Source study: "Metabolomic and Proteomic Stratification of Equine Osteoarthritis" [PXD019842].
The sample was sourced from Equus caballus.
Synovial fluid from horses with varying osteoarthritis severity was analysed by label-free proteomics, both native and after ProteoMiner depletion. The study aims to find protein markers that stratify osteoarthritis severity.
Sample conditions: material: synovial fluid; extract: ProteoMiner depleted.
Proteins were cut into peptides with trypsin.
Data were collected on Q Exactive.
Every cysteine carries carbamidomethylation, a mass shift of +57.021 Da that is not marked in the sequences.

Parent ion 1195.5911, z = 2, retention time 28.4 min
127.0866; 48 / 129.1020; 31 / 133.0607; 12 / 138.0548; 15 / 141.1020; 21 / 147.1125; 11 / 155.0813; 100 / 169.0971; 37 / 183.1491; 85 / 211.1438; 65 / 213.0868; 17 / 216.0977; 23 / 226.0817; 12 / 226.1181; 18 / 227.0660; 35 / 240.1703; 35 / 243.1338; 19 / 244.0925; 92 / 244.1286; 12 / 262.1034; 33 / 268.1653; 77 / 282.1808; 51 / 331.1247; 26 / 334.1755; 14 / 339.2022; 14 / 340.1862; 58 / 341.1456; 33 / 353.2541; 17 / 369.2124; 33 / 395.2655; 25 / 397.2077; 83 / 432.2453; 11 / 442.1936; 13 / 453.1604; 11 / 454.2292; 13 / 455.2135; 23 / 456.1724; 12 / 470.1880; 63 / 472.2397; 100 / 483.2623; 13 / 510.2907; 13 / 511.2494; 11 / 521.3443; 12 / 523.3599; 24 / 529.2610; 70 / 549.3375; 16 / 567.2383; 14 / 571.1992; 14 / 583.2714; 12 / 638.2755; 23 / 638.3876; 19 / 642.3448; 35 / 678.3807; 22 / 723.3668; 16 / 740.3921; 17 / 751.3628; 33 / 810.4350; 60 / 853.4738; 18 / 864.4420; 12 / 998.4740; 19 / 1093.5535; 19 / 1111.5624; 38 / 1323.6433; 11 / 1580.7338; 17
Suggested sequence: EESQDKPLALPDQEPALGPLEN [90%]
PTMs: none
Molecular formula: C103H164N26O39
Bond coverage: 9 of 21
From protein: Apolipoprotein A-IV (APOA4, F6RZ27)
Protein's organism: Equus caballus
Precursor neutral mass: 2389.168 Da
Stretches of unproven order: E1-A9, P11-D12, Q13-E14, P15-A16, P19-L20
Annotation: 133.06 is y1; 244.09 is y2-H2O; 262.10 is y2; 268.17 is int LGP; 282.18 is int PLA; 331.12 is int SQD; 339.20 is int PALG; 340.19 is int PLE; 341.15 is int PDQ; 395.27 is int PLAL; 397.21 is int ALPD; 454.23 is y4-H2O; 455.21 is y4-NH3; 456.17 is b4-H2O; 470.19 is int PDQE; 472.24 is y4; 511.25 is y5-H2O; 529.26 is y5; 549.34 is int PALGPL; 567.24 is int PDQEP; 571.20 is b5-H2O; 638.28 is int PDQEPA; 642.34 is y6; 810.44 is y8; 998.47 is b9; 1093.55 is b10-H2O; 1111.56 is b10; 1323.64 is b12; 1580.73 is b14